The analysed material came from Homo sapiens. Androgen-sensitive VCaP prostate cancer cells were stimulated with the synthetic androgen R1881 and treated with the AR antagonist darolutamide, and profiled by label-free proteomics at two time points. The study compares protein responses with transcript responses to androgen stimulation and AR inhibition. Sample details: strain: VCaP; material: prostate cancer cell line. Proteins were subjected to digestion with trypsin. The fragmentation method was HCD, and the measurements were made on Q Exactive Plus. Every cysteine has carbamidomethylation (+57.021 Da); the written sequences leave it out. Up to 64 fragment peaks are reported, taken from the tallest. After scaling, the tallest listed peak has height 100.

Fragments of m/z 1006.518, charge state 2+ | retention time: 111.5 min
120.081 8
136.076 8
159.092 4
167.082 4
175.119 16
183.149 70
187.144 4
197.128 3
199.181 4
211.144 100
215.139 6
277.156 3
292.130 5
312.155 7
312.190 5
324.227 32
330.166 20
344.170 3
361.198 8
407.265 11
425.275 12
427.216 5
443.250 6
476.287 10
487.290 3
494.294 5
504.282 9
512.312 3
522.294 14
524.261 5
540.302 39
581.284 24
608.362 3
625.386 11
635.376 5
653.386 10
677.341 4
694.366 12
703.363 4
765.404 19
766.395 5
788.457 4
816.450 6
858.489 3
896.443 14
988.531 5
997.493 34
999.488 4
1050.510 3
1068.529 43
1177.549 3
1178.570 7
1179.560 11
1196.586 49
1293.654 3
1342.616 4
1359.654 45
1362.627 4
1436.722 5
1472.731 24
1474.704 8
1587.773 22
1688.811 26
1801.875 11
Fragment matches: y1 (175.119), y2 (361.198), y3 (524.261), y4 (581.284), y5 (694.366), y6 (765.404), y7 (896.443), y8 (997.493), y9 (1068.529), y10 (1196.586), y11 (1359.654), y12 (1472.731), y13 (1587.773), y14 (1688.811), b2 (211.144), b3 (324.227), b4 (425.275), b5 (540.302), b6 (653.386), b7 (816.450), y2-17 (344.170), y5-17 (677.341), y9-18 (1050.510), y10-18 (1178.570), y10-17 (1179.560), y11-17 (1342.616), b4-18 (407.265), b5-18 (522.294), b6-18 (635.376), a2 (183.149), a7 (788.457), internal-LT-28 (187.144), internal-LT-18 (197.128), internal-LT (215.139), internal-LY (277.156), internal-YQ (292.130), internal-LTD-18 (312.155), internal-LTD (330.166), internal-LLTD (443.250), imm(Y) (136.076), imm(W) (159.092)
Call: PLLTDLYQATMALGYWR (firm)
PTMs: none
Share of listed intensity explained: 86%
Protein: Nicotinate phosphoribosyltransferase (NAPRT, Q6XQN6)
Residues: 15-31
Measured neutral mass: 2011.021 Da